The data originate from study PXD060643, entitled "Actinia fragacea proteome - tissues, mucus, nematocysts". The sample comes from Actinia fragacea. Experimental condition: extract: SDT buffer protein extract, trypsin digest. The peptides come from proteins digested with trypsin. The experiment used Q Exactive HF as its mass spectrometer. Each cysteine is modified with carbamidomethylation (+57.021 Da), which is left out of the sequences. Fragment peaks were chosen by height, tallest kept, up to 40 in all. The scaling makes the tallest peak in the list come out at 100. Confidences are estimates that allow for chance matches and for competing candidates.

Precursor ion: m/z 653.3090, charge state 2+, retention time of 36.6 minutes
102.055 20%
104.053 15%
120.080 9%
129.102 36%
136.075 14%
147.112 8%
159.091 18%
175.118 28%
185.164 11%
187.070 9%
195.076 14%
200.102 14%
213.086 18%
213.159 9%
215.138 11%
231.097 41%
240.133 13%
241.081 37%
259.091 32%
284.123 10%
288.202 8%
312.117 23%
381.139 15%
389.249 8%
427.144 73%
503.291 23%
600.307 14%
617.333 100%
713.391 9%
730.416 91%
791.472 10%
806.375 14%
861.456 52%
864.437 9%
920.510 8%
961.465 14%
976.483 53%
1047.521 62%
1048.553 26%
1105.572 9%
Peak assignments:
175.118  y_1 +R
288.202  y_2 +L
389.249  y_3 +T
503.291  y_4 +N
617.333  y_5 +N
730.416  y_6 +L
861.456  y_7 +M
976.483  y_8 +D
1047.521  y_9 +A
259.091  b_2 +EE
600.307  y_5-17
713.391  y_6-17
241.081  b_2-18
312.117  b_3-18
427.144  b_4-18
102.055  a_1
231.097  a_2
187.070  int AD
215.138  int TL
104.053  Imm-M
Proposed peptides:
  EEADMLNNTLR | confident, 99%
Modifications: none | Precursor mass error: +0.3 ppm | Explained intensity: 72% | Bonds covered: 9 of 10 | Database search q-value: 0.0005 | From protein: Rootletin-like isoform X1 (LOC116290534, A0A6P8HCS5) | Position in protein: 488-498 | Neutral mass: 1304.603 Da